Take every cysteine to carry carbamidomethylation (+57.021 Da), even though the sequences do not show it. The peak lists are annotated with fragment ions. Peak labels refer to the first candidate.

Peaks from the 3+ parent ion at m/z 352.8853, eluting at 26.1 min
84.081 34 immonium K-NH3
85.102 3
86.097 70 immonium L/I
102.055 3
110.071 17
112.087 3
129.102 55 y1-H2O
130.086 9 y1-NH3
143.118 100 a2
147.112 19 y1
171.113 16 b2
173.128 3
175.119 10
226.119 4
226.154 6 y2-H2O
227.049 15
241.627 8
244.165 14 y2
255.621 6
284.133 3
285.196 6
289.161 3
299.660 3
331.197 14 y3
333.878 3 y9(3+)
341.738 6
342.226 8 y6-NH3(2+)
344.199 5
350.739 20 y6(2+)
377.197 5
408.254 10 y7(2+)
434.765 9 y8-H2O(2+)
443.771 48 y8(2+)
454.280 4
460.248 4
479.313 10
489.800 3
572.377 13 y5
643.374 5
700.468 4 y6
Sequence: GLADKKISPK (secure)
Molecular formula: C47H85N13O14 | Error: +0.2 ppm | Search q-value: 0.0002 | Source protein: Trifunctional enzyme subunit alpha, mitochondrial (HADHA, P40939) | Residues: 250-259 | Species: Homo sapiens | Observed mass: 1055.634 Da | Order taken from the database: K6-I7

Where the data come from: The study's record names Homo sapiens and Mus musculus. Enzyme: trypsin. The mass spectrometer was Q Exactive.